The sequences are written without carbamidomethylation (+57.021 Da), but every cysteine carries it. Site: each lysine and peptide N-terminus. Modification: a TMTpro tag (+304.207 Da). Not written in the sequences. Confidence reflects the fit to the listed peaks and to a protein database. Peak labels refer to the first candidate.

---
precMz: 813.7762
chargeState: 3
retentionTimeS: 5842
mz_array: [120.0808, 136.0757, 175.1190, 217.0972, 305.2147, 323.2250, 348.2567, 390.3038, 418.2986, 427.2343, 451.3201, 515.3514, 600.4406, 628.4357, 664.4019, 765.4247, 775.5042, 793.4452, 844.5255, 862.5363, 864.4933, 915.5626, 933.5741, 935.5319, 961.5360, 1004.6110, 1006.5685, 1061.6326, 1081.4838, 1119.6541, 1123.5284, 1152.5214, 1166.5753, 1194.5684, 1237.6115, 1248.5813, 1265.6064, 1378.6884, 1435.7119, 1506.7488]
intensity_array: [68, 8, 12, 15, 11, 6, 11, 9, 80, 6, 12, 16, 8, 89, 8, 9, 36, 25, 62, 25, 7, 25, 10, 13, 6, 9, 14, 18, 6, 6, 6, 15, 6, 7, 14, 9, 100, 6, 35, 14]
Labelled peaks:
- 793.4452: b4
- 1006.5685: y10
- 935.5319: y9
- 175.1190: y1
- 305.2147: tag ion
- 765.4247: y7
- 136.0757: imm(Y)
- 664.4019: b3
- 864.4933: y8
- 961.5360: b6
- 1119.6541: y11
Best candidate: M[Oxidation]LVEPACGAALAAVYSGILGR
Match probability: 90%
PTMs: oxidation on M1; Formula: C101[13C]7H180N26[15N]2O31S2; Monoisotopic mass: 2438.2986 Da; Precursor mass error: +3.3 ppm; Intensity explained: 14%; Bond coverage: 9 of 20; From protein: Serine dehydratase-like (Sdsl, A0A6N3IN21); Organism: Rattus norvegicus; Order not shown by the fragments: M1-V3, P5-A6, C7-A10, Y15-G20

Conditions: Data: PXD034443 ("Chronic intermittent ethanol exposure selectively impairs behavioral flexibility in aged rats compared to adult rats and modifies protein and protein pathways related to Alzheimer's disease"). This one is from Rattus norvegicus. The digestion used trypsin. Analysis was carried out on Q Exactive HF.